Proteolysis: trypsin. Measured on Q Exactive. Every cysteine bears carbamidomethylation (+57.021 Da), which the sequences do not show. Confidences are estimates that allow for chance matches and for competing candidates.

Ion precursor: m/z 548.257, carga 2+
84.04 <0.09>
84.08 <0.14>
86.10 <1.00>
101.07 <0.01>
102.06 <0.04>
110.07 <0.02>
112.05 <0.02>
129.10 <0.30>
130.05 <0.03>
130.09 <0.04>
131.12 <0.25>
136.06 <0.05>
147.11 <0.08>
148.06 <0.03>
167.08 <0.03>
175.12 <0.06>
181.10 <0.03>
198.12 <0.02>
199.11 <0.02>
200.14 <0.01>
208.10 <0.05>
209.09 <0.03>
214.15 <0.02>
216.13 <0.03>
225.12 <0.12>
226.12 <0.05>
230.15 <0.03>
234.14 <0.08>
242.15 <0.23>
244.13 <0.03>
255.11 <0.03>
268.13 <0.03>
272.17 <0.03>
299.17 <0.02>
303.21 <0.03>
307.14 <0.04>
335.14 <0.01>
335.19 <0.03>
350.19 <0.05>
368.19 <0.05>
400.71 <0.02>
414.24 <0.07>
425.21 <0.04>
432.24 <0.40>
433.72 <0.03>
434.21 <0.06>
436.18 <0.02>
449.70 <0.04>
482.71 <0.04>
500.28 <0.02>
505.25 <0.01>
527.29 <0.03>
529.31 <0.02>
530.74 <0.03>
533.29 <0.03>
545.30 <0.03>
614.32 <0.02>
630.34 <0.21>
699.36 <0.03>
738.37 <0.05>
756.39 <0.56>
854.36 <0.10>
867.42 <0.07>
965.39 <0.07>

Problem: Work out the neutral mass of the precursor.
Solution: Using (m/z − 1.00728) × 2, the mass is 1094.499 Da.

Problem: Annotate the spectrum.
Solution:
m/z 147.11: y1
m/z 234.14: y2
m/z 335.19: y3
m/z 432.24: y4
m/z 533.29: y5
m/z 630.34: y6
m/z 854.36: y8
m/z 242.15: b2
m/z 299.17: b3
m/z 129.10: y1-18
m/z 130.09: y1-17
m/z 216.13: y2-18
m/z 414.24: y4-18
m/z 699.36: y7-98
m/z 350.19: y7-98^2
m/z 756.39: y8-98
m/z 965.39: y9-17
m/z 482.71: y9-18^2
m/z 225.12: b2-17
m/z 368.19: b4-98
m/z 214.15: a2
m/z 181.10: int. PT-18
m/z 199.11: int. PT
m/z 84.04: Q-17 immonium
m/z 84.08: K-17 immonium
m/z 86.10: L/I immonium
m/z 101.07: Q immonium

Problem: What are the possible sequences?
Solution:
- IQGS[Phospho]PTPTSK - confident